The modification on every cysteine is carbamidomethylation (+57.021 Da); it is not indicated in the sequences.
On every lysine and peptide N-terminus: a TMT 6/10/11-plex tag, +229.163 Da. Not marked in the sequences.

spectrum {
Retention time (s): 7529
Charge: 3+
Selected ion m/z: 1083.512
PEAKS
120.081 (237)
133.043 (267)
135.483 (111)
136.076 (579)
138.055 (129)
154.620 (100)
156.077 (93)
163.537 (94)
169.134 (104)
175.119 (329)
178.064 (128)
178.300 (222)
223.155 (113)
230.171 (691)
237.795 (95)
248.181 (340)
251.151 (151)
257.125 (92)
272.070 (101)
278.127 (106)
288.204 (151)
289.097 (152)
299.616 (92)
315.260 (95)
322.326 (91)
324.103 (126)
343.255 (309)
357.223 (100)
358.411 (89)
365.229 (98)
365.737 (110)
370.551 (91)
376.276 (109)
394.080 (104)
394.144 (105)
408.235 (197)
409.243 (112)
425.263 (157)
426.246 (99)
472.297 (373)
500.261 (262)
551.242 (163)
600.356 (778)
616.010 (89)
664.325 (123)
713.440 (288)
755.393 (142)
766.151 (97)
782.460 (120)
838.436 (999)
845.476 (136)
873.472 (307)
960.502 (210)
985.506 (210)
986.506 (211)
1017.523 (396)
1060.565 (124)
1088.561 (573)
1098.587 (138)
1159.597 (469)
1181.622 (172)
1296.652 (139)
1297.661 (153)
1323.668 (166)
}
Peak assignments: 120.081 imm. F | 133.043 imm. C(cam) | 136.076 imm. Y | 175.119 y1 | 223.155 int HL-CO | 230.171 cleaved tag | 251.151 int HL | 288.204 y2 | 289.097 int CQ | 315.260 a1 | 324.103 int YC | 343.255 b1 | 408.235 y3-NH3 | 425.263 y3 | 472.297 b2 | 551.242 int PGCVH | 600.356 b3 | 664.325 y11-NH3²⁺ | 713.440 b4 | 838.436 y7 | 845.476 a5 | 873.472 b5 | 960.502 b6 | 985.506 y8 | 986.506 y8 isotope | 1017.523 b7 | 1060.565 a8 | 1088.561 b8 | 1098.587 y9 | 1159.597 b9
Peptide matches: {"IEQLCSGAAYCQFM(+15.99)DMLFPGCVHLR": "50%", "IEQLCSGAAYCQFMDM(+15.99)LFPGCVHLR": "45%"}
Taxon: Mus musculus | Measured neutral mass: 3247.514 Da

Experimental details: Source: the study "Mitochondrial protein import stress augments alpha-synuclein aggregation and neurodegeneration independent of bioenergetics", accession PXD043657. Species of origin: Mus musculus. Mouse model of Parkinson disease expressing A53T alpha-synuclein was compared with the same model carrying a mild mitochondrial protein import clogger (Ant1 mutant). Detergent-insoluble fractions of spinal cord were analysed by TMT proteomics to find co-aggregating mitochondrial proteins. Triton X-100 insoluble spinal cord fraction, EasyPep trypsin/Lys-C digestion, TMT labelling, pooled, high-pH reversed-phase fractionation into 8 fractions, 135 min nanoLC gradient, Orbitrap Fusion Lumos, MS2 at 50k resolution. Peptides were produced with trypsin as the protease. Tandem mass spectra were obtained on Orbitrap Fusion Lumos.